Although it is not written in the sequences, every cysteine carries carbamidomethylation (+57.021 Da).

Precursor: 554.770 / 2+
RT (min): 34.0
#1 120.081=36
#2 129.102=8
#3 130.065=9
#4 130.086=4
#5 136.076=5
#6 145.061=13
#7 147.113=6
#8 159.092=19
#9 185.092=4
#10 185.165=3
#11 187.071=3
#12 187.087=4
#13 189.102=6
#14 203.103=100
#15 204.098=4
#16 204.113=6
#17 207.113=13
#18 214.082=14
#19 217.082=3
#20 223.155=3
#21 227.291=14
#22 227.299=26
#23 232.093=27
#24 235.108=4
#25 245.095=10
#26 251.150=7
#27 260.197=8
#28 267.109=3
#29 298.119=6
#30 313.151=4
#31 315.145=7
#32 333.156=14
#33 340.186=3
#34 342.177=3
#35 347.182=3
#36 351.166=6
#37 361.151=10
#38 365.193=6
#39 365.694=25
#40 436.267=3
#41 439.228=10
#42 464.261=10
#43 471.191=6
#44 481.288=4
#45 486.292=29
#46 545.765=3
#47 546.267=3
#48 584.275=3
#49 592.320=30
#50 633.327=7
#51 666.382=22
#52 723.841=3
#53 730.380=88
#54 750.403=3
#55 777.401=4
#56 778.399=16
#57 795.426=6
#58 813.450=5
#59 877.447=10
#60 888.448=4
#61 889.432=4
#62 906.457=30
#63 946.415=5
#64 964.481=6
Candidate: SGSFPM[+15.9949]PELK
Confidence in the match: very high, 99%
Also possible: none
Chemical formula: C49H77N11O16S
Intensity explained: 46%
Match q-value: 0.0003
Species: Homo sapiens
Precursor neutral mass: 1107.525 Da
Fragment annotation: y(1) +K at 147.11 | y(2) +L at 260.20 | y(4) +PE at 486.29 | y(5) +M[+15.9949] at 633.33 | y(6) +P at 730.38 | y(6)^2 at 365.69 | y(7) +F at 877.45 | y(7)^2 at 439.23 | y(8) +S at 964.48 | b(2) +SG at 145.06 | b(3) +S at 232.09 | y(1)-H2O at 129.10 | y(1)-NH3 at 130.09 | y(6)-CH4SO at 666.38 | y(7)-CH4SO at 813.45 | b(3)-H2O at 214.08 | b(4)-H2O at 361.15 | a(3) at 204.10 | parent-H2O^2 at 545.77 | int PEL at 340.19 | int PM[+15.9949]PE at 471.19 | int PM[+15.9949]PEL at 584.28 | imm. F at 120.08 | parent-H2O^2 M+1 at 546.27

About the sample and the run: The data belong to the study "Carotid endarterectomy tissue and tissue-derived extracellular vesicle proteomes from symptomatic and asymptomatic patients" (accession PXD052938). organism=Homo sapiens. Proteins were proteolysed with trypsin. Acquired on Orbitrap Exploris 480 with HCD.